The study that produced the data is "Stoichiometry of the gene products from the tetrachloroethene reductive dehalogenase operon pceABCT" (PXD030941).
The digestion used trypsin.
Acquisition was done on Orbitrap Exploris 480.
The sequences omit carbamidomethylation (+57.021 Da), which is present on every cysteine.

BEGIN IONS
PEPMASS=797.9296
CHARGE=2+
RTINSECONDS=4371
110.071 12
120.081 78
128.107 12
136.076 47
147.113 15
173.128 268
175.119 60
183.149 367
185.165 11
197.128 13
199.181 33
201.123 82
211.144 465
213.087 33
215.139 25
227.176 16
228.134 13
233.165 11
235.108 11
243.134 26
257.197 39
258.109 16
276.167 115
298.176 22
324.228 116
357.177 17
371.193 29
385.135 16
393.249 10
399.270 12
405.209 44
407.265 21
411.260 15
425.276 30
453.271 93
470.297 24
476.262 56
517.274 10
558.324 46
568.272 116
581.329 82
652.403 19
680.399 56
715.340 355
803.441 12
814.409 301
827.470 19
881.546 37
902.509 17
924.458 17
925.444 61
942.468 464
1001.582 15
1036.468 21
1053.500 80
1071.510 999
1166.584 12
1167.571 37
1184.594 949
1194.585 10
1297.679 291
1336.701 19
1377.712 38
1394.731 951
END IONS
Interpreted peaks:
y1: 175.119
y2: 276.167
y3: 405.209
y4: 568.272
y5: 715.340
y6: 814.409
y7: 942.468
y8: 1071.510
y9: 1184.594
y10: 1297.679
y11: 1394.731
b2: 201.123
b3: 298.176
b4: 411.260
y7-H2O: 924.458
y7-NH3: 925.444
y8-H2O: 1053.500
y9-H2O: 1166.584
y9-NH3: 1167.571
y11-NH3: 1377.712
b4-H2O: 393.249
a2: 173.128
internal-PL-CO: 183.149
internal-VP: 197.128
internal-LI-CO: 199.181
internal-PL: 211.144
internal-IE-CO: 215.139
internal-LI: 227.176
internal-QV: 228.134
internal-IE: 243.134
internal-EQ: 258.109
internal-PLI: 324.228
internal-EQV: 357.177
internal-IEQ: 371.193
internal-PLIE: 453.271
internal-PLIEQ: 581.329
internal-PLIEQV: 680.399
immonium F: 120.081
immonium Y: 136.076
First choice: TVPLIEQVFYETR, high, 99%
Elemental formula: C74H115N17O22
Calculated monoisotopic mass: 1593.8403 Da
Explained intensity: 93%
Backbone bonds with an ion: 11 of 12
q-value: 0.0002
Cleavage: one end was not made by the enzyme
Order not shown by the fragments: T1-V2